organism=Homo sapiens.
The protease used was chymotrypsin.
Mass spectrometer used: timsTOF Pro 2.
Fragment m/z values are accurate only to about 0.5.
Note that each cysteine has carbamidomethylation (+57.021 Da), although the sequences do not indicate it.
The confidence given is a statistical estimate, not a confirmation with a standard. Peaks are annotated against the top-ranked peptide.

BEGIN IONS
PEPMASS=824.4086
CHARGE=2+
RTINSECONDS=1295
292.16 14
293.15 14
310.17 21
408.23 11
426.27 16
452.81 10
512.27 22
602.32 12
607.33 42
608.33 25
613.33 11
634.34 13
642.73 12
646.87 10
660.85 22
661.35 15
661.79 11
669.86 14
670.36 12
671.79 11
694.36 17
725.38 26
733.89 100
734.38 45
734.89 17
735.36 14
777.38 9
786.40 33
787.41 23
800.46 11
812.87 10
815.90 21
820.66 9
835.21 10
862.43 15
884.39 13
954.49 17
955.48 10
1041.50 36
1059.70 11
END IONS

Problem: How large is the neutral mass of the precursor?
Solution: The neutral mass is 1646.803 Da, from (m/z − 1.00728) × 2.

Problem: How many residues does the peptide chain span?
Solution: 17 residues in total.

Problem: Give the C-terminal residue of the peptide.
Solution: Tyrosine, Y.

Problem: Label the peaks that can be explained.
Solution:
b16²⁺ 733.89
y5 607.33
b12 1041.50
b9 786.40
y2 310.17
b11 954.49
y6 694.36
y8 862.43
y2-H2O 292.16
b15²⁺ 669.86
b7 602.32
b14²⁺ 613.33
b5 408.23
b11+i 955.48

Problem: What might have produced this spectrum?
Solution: GHVGGPPPSPASPSIQY (prob. 99%)

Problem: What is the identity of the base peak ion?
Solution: m/z 733.89 = b16²⁺; the first 16 residues (GHVGGPPPSPASPSIQ), charge 2+.

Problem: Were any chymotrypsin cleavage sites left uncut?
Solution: Zero missed sites.